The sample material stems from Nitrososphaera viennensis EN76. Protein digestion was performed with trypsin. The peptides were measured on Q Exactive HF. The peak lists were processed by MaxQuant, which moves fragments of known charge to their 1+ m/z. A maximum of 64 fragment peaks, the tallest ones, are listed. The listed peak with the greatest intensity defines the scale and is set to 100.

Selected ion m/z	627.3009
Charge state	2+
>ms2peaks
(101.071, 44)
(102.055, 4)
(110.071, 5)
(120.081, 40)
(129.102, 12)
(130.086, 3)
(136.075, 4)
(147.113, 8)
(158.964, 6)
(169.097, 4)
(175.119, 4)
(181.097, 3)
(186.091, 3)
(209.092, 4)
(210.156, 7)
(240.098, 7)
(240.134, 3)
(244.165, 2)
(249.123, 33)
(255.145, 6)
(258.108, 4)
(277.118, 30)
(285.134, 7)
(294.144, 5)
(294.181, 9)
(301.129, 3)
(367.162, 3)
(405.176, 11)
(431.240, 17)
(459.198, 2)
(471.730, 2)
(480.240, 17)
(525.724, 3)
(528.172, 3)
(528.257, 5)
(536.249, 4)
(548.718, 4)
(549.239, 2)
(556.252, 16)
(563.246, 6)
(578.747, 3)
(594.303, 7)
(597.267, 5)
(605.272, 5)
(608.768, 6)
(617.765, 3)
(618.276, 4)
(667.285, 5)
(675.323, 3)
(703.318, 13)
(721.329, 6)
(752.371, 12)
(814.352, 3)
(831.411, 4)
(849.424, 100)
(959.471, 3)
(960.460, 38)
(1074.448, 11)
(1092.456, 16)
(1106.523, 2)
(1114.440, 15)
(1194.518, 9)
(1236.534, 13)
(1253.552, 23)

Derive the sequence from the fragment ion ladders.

The precursor at m/z 627.3009, charge 2+, has a neutral mass of 1252.587 Da.

y ions read from the C-terminal end; the starting point is water plus a proton (19.018):
y1 147.113: +128.095 = K
y2 294.181: +147.068 = F
y3 431.240: +137.059 = H
y4 594.303: +163.063 = Y
y6 752.371: +158.068 = a gap, perhaps A + S, or G + T
y7 849.424: +97.053 = P
y9 1106.523: +257.099 = a gap, perhaps A + W, or E + Q
Between the last y ion and the whole peptide (MH+): 147.07 = F

Series: b; read from: N-terminus; start: a proton (1.007):
b2 277.118: +276.111 = a gap, perhaps E + F
b3 405.176: +128.058 = Q

Between the cleavages of b 277.118 and y 1106.523, by the precursor mass: 129.04 = E

What the steps support is FEQP(158.068 Da)YHFK; they leave the rest open.

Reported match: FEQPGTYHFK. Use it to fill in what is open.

The gap of 158.068 is GT, calculated 158.069.
The peptide's calculated mass is 1252.588 Da.

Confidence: almost certain
Marked peaks:
ion	m/z
immonium Q	101.07
immonium E	102.06
immonium H	110.07
immonium F	120.08
y1-H2O+	129.10
y1-NH3+	130.09
immonium Y	136.08
y1+	147.11
int. EQ-H2O	240.10
a2+	249.12
int. EQ	258.11
b2+	277.12
int. HF	285.13
y2+	294.18
int. YH	301.13
b3+	405.18
y3+	431.24
int. GTYH	459.20
y8-H2O++	480.24
int. PGTYH	556.25
y4+	594.30
int. PGTYHF	703.32
y6+	752.37
y7-H2O+	831.41
y7+	849.42
y8-H2O+	959.47
y8-NH3+	960.46
y9+	1106.52